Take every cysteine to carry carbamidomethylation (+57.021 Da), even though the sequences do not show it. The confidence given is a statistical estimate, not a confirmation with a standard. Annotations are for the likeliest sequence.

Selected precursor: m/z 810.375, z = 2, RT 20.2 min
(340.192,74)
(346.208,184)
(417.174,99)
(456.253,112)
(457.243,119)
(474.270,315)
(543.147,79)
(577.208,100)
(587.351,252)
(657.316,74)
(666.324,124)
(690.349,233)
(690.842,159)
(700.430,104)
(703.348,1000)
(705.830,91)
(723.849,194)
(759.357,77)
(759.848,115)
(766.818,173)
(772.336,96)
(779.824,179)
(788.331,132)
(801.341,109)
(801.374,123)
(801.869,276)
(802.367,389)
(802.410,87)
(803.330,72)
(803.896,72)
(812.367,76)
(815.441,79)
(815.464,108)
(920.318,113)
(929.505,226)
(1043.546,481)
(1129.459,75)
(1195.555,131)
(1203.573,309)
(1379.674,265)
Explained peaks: 346.208 y3 +AQK, 474.270 y4 +Q, 587.351 y5 +I, 700.430 y6 +L, 815.464 y7 +D, 929.505 y8 +N, 1043.546 y9 +N, 1203.573 y10 +C, 666.324 y11++ +Q, 417.174 b4, 577.208 b5 +C, 920.318 b8 +NND, 457.243 y4-NH3, 456.253 y8-H2O++, 657.316 y11-H2O++, 1129.459 b10-NH3, 801.374 parent-H2O++, 801.869 parent-NH3++, 802.367 parent-NH3++ isotope
Assignment: SSNQCNNDLIQAQK (0.99)
Modifications: only the fixed ones
Elemental formula: C63H106N22O26S
Theoretical neutral mass: 1618.7369 Da
Intensity explained: 51%
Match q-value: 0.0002
Precursor neutral mass: 1618.735 Da
Termini: one end was not made by the enzyme

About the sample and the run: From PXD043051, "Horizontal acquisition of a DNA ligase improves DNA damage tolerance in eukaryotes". The biological source of the sample is Adineta vaga. Sample conditions: material: whole animal soluble protein extract. The proteins were cleaved with trypsin. Analysis was carried out on timsTOF Pro.